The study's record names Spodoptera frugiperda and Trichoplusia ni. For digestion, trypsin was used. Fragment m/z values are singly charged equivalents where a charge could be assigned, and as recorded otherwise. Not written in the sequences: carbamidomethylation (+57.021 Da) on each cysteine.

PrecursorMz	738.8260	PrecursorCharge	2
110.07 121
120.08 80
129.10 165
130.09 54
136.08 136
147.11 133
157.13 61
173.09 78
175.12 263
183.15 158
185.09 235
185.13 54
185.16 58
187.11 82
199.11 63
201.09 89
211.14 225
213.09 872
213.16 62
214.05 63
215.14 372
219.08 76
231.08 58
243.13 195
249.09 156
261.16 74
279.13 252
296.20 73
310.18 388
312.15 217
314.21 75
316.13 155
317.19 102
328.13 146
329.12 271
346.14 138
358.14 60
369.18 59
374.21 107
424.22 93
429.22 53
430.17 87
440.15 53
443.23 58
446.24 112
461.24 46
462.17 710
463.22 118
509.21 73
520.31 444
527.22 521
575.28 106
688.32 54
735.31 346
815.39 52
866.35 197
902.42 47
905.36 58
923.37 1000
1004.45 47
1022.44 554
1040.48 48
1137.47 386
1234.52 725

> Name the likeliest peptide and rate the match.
{"IEPDVGMCEEAAR": "99%"}

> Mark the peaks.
[(175.12, "y1"), (215.14, "a2"), (243.13, "b2"), (312.15, "internal-PDV"), (317.19, "y3"), (369.18, "internal-PDVG"), (446.24, "y4"), (575.28, "y5"), (735.31, "y6"), (866.35, "y7"), (905.36, "y8-H2O"), (923.37, "y8"), (1022.44, "y9"), (1137.47, "y10"), (1234.52, "y11")]

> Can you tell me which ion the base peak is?
The signal at m/z 923.37 corresponds to y8, namely the last 8 residues (GMCEEAAR), charge 1+.